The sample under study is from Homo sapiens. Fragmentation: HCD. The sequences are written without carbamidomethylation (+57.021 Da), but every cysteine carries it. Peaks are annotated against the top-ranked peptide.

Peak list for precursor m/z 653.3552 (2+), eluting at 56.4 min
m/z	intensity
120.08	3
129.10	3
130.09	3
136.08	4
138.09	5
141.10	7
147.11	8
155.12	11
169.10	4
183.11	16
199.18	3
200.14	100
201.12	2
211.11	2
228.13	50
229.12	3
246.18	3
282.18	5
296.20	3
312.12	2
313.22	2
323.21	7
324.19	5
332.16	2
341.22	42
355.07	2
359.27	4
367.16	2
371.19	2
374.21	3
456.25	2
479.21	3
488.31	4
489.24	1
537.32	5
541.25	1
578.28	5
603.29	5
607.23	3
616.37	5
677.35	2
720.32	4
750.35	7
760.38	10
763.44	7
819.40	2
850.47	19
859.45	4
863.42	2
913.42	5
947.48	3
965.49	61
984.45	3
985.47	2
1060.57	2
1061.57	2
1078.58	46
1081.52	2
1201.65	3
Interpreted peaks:
m/z 147.11: y1
m/z 246.18: y2
m/z 359.27: y3
m/z 488.31: y4
m/z 616.37: y5
m/z 763.44: y6
m/z 850.47: y7
m/z 965.49: y8
m/z 1078.58: y9
m/z 228.13: b2
m/z 341.22: b3
m/z 456.25: b4
m/z 129.10: y1-H2O
m/z 130.09: y1-NH3
m/z 947.48: y8-H2O
m/z 1060.57: y9-H2O
m/z 211.11: b2-NH3
m/z 323.21: b3-H2O
m/z 324.19: b3-NH3
m/z 200.14: a2
m/z 313.22: a3
m/z 201.12: internal-ID-CO
m/z 229.12: internal-ID
m/z 371.19: internal-QEI
m/z 120.08: imm F
Shortlist:
1. NLIDSFQEIVK (99%)
Chemical formula: C59H96N14O19
Calculated mass: 1304.6976 Da
Precursor mass error: -1.4 ppm
Species: Homo sapiens
Observed mass: 1304.696 Da
Residues whose order the peaks leave open: N1-L2